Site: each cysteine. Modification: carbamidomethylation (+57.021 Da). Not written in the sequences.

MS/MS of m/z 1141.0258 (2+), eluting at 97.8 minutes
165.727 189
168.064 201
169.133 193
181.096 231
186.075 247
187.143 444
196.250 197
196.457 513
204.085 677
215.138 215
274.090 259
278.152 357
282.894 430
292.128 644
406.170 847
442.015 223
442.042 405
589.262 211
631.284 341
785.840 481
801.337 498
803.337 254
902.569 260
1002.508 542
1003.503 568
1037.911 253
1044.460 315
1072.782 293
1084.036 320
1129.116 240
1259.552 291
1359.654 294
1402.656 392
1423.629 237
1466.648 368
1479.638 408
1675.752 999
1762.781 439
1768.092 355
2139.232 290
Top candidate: YQNLSPVGSGAYGSVSSAYDMK
ID confidence: 90%
Precursor mass error: +0.1 ppm
Share of listed intensity explained: 32%
Backbone bonds with an ion: 8 of 21
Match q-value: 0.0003
Precursor neutral mass: 2280.037 Da
Order not shown by the fragments: Y1-Q2, P6-V7, G8-Y12, G13-V15, S16-D20, M21-K22
Assigned peaks:
165.727 189 unknown
168.064 201 unknown
169.133 193 unknown
181.096 231 unknown
186.075 247 unknown
187.143 444 unknown
196.250 197 unknown
196.457 513 unknown
204.085 677 unknown
215.138 215 unknown
274.090 259 unknown
278.152 357 y2
282.894 430 unknown
292.128 644 b2
406.170 847 b3
442.015 223 unknown
442.042 405 unknown
589.262 211 b5-NH3
631.284 341 unknown
785.840 481 unknown
801.337 498 y7
803.337 254 unknown
902.569 260 unknown
1002.508 542 unknown
1003.503 568 unknown
1037.911 253 unknown
1044.460 315 y10
1072.782 293 unknown
1084.036 320 unknown
1129.116 240 unknown
1259.552 291 unknown
1359.654 294 unknown
1402.656 392 unknown
1423.629 237 unknown
1466.648 368 unknown
1479.638 408 y15
1675.752 999 y17
1762.781 439 y18
1768.092 355 unknown
2139.232 290 unknown

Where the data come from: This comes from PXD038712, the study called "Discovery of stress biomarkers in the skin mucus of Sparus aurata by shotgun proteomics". Sample species: Sparus aurata. Conditions of this sample: material: skin mucus; treatment: hypoxia. Proteolysis: trypsin. Instrument: Q Exactive.